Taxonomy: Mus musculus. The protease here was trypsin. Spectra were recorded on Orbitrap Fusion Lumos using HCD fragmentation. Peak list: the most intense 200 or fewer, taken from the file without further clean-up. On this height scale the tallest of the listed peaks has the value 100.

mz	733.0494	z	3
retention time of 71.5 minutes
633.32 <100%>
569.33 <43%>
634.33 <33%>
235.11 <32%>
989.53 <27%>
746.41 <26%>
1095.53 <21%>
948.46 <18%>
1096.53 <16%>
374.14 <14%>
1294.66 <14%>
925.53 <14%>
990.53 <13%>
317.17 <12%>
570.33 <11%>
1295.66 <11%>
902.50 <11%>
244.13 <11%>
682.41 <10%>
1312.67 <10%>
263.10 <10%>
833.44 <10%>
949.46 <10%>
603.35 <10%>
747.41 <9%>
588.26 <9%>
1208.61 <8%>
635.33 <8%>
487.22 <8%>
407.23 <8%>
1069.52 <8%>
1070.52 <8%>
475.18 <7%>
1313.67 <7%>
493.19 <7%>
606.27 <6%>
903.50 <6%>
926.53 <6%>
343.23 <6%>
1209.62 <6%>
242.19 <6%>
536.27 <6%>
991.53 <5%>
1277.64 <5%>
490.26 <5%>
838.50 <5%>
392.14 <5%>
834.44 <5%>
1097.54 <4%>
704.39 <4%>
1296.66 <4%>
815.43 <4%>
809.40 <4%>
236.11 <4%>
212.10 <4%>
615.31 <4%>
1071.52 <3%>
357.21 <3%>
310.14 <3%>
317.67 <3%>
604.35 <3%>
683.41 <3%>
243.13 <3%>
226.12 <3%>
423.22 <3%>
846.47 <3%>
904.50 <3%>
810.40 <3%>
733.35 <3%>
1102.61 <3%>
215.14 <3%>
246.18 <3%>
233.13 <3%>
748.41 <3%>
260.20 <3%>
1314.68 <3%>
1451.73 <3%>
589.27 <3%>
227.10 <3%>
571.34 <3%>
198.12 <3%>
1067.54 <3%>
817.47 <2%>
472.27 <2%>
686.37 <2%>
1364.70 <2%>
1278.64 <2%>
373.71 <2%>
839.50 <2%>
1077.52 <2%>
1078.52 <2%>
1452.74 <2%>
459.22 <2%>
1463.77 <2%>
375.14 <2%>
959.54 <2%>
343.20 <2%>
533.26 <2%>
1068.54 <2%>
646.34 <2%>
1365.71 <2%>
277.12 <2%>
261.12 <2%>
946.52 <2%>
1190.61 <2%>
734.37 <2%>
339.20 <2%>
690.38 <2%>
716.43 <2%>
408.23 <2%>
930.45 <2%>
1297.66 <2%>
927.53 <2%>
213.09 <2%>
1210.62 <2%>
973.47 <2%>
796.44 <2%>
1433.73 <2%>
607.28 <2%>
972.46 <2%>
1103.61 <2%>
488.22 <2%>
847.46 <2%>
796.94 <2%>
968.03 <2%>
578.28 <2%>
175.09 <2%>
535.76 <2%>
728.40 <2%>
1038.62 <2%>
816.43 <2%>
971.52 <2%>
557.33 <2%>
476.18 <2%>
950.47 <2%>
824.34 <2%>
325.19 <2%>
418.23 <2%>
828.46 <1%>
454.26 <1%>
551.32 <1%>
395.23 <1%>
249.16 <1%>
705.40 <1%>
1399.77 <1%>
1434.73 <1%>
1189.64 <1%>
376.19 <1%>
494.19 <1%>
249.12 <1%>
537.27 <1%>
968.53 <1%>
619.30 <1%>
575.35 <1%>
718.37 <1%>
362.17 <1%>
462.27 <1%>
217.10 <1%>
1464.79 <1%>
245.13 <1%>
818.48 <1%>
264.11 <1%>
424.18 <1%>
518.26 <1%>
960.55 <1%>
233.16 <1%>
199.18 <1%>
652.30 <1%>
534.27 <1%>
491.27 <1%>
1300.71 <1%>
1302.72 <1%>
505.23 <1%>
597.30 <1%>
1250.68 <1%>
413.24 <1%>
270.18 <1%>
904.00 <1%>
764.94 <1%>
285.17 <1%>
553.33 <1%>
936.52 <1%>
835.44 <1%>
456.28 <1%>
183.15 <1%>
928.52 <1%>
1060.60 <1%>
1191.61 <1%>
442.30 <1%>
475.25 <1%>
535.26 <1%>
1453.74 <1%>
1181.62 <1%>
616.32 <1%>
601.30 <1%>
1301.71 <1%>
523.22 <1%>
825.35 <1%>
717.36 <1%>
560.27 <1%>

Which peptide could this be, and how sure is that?
DFETLKVDFLSK[Formyl]LPEM[Oxidation]LK
Confidence: 90%

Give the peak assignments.
internal-TL 215.14; internal-SK[Formyl]-H2O 226.12; internal-PE 227.10; a2 235.11; a2 M+1 236.11; y2-H2O 242.19; internal-SK[Formyl] 244.13; internal-SK[Formyl] M+1 245.13; internal-FE-CO 249.12; y2 260.20; b2 263.10; b2 M+1 264.11; internal-K[Formyl]L 270.18; internal-FE 277.12; y5-CH4SO^2 285.17; y5^2 317.17; y5^2 M+1 317.67; internal-LSK[Formyl]-H2O 339.20; internal-KVD 343.20; y3-CH4SO 343.23; internal-LSK[Formyl] 357.21; internal-VDF 362.17; y6^2 373.71; b3-H2O 374.14; b3-H2O M+1 375.14; internal-DFL 376.19; b3 392.14; y3 407.23; y3 M+1 408.23; internal-TLKV 442.30; internal-SK[Formyl]LP 454.26; internal-LKVD 456.28; y4-CH4SO 472.27; b4-H2O 475.18; internal-VDFL 475.25; b4-H2O M+1 476.18; internal-LPEM[Oxidation] 487.22; internal-LPEM[Oxidation] M+1 488.22; internal-KVDF 490.26; internal-KVDF M+1 491.27; b4 493.19; b4 M+1 494.19; y4-H2O 518.26; y4 536.27; y4 M+1 537.27; y5-CH4SO 569.33; y5-CH4SO M+1 570.33; y5-CH4SO M+2 571.34; a5 578.28; b5-H2O 588.26; b5-H2O M+1 589.27; b5 606.27; b5 M+1 607.28; y5-H2O 615.31; y5-H2O M+1 616.32; y5 633.32; y5 M+1 634.33; y5 M+2 635.33; y6-CH4SO 682.41; y6-CH4SO M+1 683.41; b12-H2O^2 717.36; y6-H2O 728.40; y6 746.41; y6 M+1 747.41; y6 M+2 748.41; y13^2 796.44; y13^2 M+1 796.94; b7-H2O 815.43; b7-H2O M+1 816.43; b7 833.44; b7 M+1 834.44; b7 M+2 835.44; y7-CH4SO 838.50; y7-CH4SO M+1 839.50; y7 902.50; y7 M+1 903.50; y7 M+2 904.50; y8-CH4SO 925.53; y8-CH4SO M+1 926.53; y8-CH4SO M+2 927.53; b8-H2O 930.45; b8 948.46; b8 M+1 949.46; b8 M+2 950.47; y16^2 968.03; y16^2 M+1 968.53; y8-H2O 971.52; y8 989.53; y8 M+1 990.53; y8 M+2 991.53; y9-CH4SO 1038.62; a9 1067.54; a9 M+1 1068.54; b9-H2O 1077.52; b9-H2O M+1 1078.52; b9 1095.53; b9 M+1 1096.53; b9 M+2 1097.54; y9 1102.61; y9 M+1 1103.61; b10-H2O 1190.61; b10-H2O M+1 1191.61; b10 1208.61; b10 M+1 1209.62; b10 M+2 1210.62; b11-H2O 1277.64; b11-H2O M+1 1278.64; y11-CH4SO 1300.71; y11-CH4SO M+1 1301.71; y11 1364.70; y11 M+1 1365.71; y12-CH4SO 1399.77; b12-H2O 1433.73; b12-H2O M+1 1434.73; b12 1451.73; b12 M+1 1452.74; b12 M+2 1453.74; y12 1463.77; y12 M+1 1464.79

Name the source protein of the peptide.
Glutathione S-transferase class-mu 26 kDa isozyme (P08515, Schistosoma japonicum), residues 114 to 131.